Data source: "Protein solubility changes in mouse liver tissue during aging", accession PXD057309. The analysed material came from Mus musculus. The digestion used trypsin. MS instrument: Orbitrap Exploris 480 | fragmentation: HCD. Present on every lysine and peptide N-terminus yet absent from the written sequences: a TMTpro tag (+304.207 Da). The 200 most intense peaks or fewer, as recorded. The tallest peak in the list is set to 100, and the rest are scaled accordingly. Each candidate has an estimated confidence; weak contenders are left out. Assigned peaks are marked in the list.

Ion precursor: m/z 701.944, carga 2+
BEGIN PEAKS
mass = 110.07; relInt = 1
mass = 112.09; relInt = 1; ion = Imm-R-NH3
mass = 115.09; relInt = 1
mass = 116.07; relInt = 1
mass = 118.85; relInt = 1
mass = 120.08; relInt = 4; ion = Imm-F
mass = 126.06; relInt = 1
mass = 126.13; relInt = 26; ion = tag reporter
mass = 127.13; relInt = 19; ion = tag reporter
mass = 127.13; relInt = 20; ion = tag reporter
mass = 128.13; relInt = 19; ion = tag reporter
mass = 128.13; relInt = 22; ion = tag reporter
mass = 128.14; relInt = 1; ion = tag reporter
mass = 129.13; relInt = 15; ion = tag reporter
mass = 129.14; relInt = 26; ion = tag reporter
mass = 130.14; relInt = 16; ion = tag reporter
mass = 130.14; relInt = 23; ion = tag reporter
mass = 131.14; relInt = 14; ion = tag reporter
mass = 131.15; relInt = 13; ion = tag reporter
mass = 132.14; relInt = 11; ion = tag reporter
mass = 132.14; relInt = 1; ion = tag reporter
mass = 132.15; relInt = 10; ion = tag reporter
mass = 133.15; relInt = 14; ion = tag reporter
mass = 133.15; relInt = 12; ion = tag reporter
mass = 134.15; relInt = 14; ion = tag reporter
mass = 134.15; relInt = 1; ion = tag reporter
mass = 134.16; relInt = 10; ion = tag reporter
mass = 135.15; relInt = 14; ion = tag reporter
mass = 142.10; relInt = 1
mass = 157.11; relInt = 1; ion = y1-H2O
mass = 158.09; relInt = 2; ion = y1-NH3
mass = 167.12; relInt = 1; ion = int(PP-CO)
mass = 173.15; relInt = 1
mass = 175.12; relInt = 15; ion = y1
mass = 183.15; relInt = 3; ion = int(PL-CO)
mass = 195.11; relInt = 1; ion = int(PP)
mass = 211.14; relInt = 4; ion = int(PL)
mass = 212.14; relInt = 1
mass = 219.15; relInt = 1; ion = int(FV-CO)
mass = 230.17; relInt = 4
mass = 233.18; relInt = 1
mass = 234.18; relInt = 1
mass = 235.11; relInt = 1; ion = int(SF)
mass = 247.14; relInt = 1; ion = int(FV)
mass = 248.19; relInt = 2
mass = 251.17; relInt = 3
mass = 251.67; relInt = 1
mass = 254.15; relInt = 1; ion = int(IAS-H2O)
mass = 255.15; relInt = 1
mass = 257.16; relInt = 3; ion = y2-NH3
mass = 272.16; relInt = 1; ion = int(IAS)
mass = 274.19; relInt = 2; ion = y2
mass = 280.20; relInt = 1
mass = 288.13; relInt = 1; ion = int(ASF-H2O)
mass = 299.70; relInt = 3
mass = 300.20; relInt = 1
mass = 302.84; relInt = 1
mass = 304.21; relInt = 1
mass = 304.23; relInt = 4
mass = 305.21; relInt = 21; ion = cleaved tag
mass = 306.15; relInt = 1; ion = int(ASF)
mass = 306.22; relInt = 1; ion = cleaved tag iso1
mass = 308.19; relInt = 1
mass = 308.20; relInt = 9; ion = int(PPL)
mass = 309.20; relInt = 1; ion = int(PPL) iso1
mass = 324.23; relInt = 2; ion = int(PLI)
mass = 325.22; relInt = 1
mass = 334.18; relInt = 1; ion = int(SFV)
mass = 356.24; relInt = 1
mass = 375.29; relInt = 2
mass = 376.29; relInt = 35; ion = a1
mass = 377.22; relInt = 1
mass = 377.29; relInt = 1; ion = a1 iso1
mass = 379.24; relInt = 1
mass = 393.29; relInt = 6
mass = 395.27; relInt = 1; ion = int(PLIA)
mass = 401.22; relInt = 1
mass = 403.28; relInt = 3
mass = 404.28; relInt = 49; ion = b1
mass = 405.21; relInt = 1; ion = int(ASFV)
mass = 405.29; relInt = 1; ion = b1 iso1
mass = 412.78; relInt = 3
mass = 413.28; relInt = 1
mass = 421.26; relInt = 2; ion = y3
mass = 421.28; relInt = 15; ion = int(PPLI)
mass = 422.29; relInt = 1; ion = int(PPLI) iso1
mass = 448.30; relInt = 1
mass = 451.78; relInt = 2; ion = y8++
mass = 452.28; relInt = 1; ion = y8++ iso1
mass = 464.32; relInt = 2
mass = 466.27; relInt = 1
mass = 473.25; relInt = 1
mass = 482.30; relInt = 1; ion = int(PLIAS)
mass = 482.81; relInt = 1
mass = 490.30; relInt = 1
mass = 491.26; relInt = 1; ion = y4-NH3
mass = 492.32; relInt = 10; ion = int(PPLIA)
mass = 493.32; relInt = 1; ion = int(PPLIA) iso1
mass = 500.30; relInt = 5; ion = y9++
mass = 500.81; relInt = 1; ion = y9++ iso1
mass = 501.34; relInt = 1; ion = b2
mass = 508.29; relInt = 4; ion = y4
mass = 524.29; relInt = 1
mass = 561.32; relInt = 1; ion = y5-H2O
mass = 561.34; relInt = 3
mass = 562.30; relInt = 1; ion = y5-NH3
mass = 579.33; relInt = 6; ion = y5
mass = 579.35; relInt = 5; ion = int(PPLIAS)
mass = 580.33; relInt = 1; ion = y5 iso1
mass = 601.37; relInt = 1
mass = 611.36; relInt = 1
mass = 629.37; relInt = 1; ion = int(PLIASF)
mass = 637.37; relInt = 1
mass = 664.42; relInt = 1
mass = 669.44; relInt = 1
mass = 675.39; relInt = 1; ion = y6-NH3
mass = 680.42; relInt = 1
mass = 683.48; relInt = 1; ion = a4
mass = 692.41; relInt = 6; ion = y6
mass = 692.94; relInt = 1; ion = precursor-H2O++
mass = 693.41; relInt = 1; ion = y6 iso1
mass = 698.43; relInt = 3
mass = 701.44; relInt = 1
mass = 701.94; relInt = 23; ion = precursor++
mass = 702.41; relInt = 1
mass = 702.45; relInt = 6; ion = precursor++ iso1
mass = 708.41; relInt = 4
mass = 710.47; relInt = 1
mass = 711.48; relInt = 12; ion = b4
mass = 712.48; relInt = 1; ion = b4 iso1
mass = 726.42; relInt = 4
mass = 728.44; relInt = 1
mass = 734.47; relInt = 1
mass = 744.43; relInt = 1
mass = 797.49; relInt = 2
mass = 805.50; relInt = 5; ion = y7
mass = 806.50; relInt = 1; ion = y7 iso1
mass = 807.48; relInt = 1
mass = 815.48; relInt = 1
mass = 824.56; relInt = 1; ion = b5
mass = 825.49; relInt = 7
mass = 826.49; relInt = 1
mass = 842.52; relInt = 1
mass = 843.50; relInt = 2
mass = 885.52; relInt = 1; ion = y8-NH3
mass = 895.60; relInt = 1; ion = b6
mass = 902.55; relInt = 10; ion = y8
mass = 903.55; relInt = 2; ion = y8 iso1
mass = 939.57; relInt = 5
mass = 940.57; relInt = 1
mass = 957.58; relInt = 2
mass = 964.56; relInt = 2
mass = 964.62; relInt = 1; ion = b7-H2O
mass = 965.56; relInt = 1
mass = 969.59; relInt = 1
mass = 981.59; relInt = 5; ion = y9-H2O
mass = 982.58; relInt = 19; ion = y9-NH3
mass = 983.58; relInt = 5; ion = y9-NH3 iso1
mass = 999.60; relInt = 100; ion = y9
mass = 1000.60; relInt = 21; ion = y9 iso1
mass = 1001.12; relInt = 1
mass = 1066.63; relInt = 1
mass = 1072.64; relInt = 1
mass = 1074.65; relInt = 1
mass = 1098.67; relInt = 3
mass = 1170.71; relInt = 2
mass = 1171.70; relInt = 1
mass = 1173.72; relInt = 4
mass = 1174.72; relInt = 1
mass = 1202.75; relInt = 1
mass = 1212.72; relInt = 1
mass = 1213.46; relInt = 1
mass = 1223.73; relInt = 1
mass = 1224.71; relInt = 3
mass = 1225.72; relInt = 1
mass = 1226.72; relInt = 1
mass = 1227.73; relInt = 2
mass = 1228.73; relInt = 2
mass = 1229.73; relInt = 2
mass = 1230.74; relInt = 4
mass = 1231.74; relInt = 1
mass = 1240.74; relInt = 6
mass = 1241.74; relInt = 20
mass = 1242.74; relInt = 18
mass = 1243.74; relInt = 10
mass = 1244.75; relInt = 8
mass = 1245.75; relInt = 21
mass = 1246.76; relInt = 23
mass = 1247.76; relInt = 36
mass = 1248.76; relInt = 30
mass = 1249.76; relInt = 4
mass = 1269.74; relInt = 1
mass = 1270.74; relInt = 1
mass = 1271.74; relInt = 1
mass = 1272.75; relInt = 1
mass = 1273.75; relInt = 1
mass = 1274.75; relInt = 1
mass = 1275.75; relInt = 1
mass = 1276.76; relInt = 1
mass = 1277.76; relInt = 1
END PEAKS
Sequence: VPPLIASFVR [firm]
Modified residues: only the fixed ones
Elemental formula: C61[13C]7H112N14[15N]2O15
Share of listed intensity explained: 71%
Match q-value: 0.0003
Protein match: Glutathione S-transferase omega-1 (Gsto1, O09131)
Protein positions: 123-132
Protein's organism: Mus musculus
Precursor neutral mass: 1401.873 Da
Residues the ladder does not order: none